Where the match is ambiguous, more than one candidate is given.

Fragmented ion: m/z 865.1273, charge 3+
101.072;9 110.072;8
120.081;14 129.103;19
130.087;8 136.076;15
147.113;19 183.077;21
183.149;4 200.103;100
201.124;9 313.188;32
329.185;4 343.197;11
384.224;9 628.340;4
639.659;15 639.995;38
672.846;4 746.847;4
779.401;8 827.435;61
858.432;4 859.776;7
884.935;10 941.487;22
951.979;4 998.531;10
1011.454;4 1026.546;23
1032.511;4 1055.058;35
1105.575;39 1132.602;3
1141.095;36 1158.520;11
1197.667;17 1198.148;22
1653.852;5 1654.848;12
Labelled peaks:
- 200.10: b(2)
- 827.44: y(14)²⁺
- 1105.58: y(20)²⁺
- 1141.10: y(21)²⁺
- 1055.06: y(19)²⁺
- 313.19: b(3)
- 1026.55: y(18)²⁺
- 941.49: y(16)²⁺
- 183.08: b(2)-NH3
- 147.11: y(1)
- 129.10: y(1)-H2O
- 136.08: imm(Y)
- 343.20: internal IATG
- 884.94: y(15)²⁺
- 101.07: imm(Q)
- 384.22: b(4)
- 110.07: imm(H)
- 130.09: y(1)-NH3
- 1653.85: y(14)
- 329.19: internal TGGI
Peptide call: AQIATGGIIDPEESHRLPVEVAYK
Assignment confidence: fairly high, 90%
Could also be: n/a
Monoisotopic mass: 2592.3548 Da
Precursor error: +2.0 ppm
Backbone bonds with an ion: 9 of 23
Protein: Plectin (PLEC, Q15149)
Location: 4182-4205
Precursor neutral mass: 2592.360 Da

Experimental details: Sample from Homo sapiens. The spectra were recorded with HCD fragmentation.